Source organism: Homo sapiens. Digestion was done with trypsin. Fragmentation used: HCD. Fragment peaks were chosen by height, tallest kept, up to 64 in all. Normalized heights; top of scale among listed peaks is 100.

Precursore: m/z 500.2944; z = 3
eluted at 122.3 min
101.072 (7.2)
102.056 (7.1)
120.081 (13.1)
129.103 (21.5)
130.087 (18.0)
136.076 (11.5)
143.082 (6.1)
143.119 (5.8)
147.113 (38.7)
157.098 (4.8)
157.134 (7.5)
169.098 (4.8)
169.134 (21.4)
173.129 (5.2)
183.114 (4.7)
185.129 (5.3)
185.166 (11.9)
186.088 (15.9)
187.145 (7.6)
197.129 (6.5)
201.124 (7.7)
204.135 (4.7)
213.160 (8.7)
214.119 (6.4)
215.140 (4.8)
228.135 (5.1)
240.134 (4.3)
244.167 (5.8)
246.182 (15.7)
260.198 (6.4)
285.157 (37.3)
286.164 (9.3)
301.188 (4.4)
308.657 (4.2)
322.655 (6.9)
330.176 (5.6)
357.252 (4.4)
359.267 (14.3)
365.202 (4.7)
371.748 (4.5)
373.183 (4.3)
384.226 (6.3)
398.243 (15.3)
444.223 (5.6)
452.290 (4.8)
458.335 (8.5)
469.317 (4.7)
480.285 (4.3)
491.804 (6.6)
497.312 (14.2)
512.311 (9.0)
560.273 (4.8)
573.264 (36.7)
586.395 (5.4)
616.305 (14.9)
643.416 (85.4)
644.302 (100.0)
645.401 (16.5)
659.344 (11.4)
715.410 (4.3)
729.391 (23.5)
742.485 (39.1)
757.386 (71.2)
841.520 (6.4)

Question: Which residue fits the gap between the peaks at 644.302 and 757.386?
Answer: The gap amounts to 113.084; the matching residue is leucine or isoleucine (L/I) at residue mass 113.084.

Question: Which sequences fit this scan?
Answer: TRDAEALVGQVLVK
Estimated confidence: almost certain, 99%

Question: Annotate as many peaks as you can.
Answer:
644.302  b6
643.416  y6
757.386  b7
742.485  y7
147.113  y1
285.157  internal VGQ
573.264  b5
729.391  a7
129.103  y1-18
130.087  y1-17
186.088  internal GQ
246.182  y2
398.243  internal LVGQ
616.305  a6
359.267  y3
185.166  internal LV-28
213.160  internal LV
458.335  y4
157.134  internal AL-28
101.072  imm. Q
102.056  imm. E
322.655  b6(2+)
384.226  internal VGQV
444.223  b4
586.395  y5
185.129  internal AL
228.135  internal QV
157.098  internal VG
371.748  y7(2+)
373.183  b3

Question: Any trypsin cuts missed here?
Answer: 1 missed: after R2.

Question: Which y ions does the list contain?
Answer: y1, y2, y3, y4, y5, y6 and y7.

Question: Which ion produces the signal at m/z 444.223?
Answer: That's b4 at m/z 444.223, in other words the first 4 residues (TRDA), charge 1+.